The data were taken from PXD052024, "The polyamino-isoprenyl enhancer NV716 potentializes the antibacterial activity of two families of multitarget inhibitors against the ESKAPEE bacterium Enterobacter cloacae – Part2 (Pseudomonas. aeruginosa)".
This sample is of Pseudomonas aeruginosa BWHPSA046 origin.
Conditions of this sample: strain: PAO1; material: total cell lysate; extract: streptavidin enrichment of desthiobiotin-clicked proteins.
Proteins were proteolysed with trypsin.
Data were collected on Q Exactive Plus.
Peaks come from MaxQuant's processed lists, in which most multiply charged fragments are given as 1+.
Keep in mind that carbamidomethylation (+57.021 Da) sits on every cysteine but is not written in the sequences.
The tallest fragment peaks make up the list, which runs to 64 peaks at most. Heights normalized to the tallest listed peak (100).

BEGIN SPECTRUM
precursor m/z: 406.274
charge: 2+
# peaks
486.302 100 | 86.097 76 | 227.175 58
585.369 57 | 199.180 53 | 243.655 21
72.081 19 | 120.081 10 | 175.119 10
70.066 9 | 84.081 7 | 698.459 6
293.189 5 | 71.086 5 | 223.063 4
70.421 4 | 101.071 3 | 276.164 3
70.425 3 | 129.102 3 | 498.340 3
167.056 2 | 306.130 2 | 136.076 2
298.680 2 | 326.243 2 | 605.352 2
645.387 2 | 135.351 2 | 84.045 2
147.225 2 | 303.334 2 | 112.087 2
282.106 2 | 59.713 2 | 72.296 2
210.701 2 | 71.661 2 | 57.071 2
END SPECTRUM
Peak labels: {"immonium P": 70.066, "immonium V": 72.081, "immonium L/I": 86.097, "immonium R-NH3": 112.087, "y1": 175.119, "a2": 199.180, "b2": 227.175, "y4^2+": 243.655, "y2": 276.164, "y5^2+": 293.189, "b3": 326.243, "y4": 486.302, "y5": 585.369, "y6": 698.459}
Best candidate: LLVPLTR
Certainty: 95%
Close rivals: none in contention
Mods: none
Matched intensity: 85%
Measured neutral mass: 810.533 Da